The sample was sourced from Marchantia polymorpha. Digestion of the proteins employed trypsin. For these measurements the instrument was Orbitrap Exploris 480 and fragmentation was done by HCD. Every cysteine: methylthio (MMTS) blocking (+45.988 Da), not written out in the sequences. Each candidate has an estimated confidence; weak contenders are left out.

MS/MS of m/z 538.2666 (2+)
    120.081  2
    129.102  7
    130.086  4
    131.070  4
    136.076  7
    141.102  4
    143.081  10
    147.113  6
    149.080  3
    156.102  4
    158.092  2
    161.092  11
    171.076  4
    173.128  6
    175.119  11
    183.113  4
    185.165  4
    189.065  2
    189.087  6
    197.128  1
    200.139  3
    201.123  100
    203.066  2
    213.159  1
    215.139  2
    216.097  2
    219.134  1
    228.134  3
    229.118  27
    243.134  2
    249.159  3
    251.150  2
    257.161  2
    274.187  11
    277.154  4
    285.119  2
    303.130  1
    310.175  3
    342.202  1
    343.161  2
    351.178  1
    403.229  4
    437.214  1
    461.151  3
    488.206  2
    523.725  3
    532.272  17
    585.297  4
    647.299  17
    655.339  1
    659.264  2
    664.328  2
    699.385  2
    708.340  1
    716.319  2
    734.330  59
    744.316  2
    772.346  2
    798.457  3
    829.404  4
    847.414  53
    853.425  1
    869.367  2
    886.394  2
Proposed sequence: DILSDEEVR
Confidence: 99%
Bonds covered: 7 of 8
Protein: Thioredoxin domain-containing protein (AXG93_17s1020, A0A176VHX6)
Position in protein: 447-455
Measured neutral mass: 1074.519 Da
Peak identities:
y1-NH3 158.092
y1 175.119
a2 201.123
int. SD 203.066
b2 229.118
y2-NH3 257.161
y2 274.187
b3 342.202
y3 403.229
int. SDEE 461.151
y4 532.272
y5 647.299
y6-H2O 716.319
y6 734.330
y7-H2O 829.404
y7 847.414